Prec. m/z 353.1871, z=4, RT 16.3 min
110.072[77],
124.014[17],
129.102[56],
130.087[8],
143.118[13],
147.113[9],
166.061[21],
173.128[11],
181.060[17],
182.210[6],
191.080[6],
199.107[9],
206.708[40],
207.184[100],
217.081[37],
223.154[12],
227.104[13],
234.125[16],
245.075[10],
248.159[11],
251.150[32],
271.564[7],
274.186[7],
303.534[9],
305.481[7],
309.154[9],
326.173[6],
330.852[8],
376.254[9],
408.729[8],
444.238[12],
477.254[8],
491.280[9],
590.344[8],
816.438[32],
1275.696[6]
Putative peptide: VDEIHPEVDKTK
Reliability: 99%
Molecular formula: C61H100N16O22
Precursor mass error: -0.4 ppm
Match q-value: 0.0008
Organism: Pyrococcus furiosus
Stretches of unproven order: V1-I4, P6-E7
Marked peaks: H immonium at 110.072 | y1-H2O at 129.102 | y1-NH3 at 130.087 | y1 at 147.113 | y2 at 248.159 | y3 at 376.254 | y7^2+ at 408.729 | y8^2+ at 477.254 | y4 at 491.280 | y5 at 590.344 | y7 at 816.438

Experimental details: Species sampled: Pyrococcus furiosus. Proteins were cut into peptides with trypsin. The mass spectrometer was Q Exactive HF.